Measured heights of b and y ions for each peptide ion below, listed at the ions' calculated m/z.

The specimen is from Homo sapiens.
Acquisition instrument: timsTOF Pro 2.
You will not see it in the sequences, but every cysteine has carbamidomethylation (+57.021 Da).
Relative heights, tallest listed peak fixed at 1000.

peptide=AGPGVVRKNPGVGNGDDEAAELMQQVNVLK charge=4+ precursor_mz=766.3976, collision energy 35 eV
{931.4612, 1000} b20²⁺
{959.5342, 823} y8
{995.9825, 688} b21²⁺
{895.9426, 561} b19²⁺
{572.3766, 517} y5
{700.4352, 468} y6
{473.3082, 462} y4
{517.2987, 439} b11²⁺
{480.2708, 405} y8²⁺
{1118.0448, 400} b23²⁺
{672.3712, 385} y12²⁺
{1052.5245, 338} b22²⁺
{795.9028, 322} b17²⁺
{1182.0741, 314} b24²⁺
{260.1969, 309} y2
{828.4938, 306} y7
{738.3893, 304} b16²⁺
{414.7505, 293} y7²⁺
{1072.6183, 293} y9
{566.8329, 291} b12²⁺
{601.3341, 265} y10²⁺
{851.9194, 255} y15²⁺
{1246.1034, 247} b25²⁺
{536.8128, 231} y9²⁺
{860.4241, 223} b18²⁺
{1343.7351, 203} y12
{879.5159, 200} b9
{359.2653, 192} y3
{1201.6609, 184} y10
{1352.6591, 182} b27²⁺
{440.2616, 158} b9²⁺
{481.2769, 153} b6
{1033.5901, 148} b11
{1272.6980, 148} y11
{1044.0073, 132} y20²⁺
{1132.6586, 125} b12

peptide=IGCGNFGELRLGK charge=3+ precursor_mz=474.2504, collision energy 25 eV
{654.3299, 1000} y12²⁺
{772.4676, 927} y7
{545.8038, 887} y10²⁺
{460.2716, 814} y8²⁺
{637.8192, 768} b12²⁺
{625.8192, 715} y11²⁺
{919.5359, 616} y8
{473.3195, 397} y4
{835.3403, 397} b8
{1033.5789, 377} y9
{1090.6003, 371} y10
{715.4461, 331} y6
{586.4035, 318} y5
{1104.5255, 252} b10

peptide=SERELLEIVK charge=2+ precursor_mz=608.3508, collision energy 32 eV
{359.2653, 1000} y3
{970.5204, 769} b8
{857.4363, 711} b7
{1069.5887, 711} b9
{373.1830, 596} b3
{601.3920, 539} y5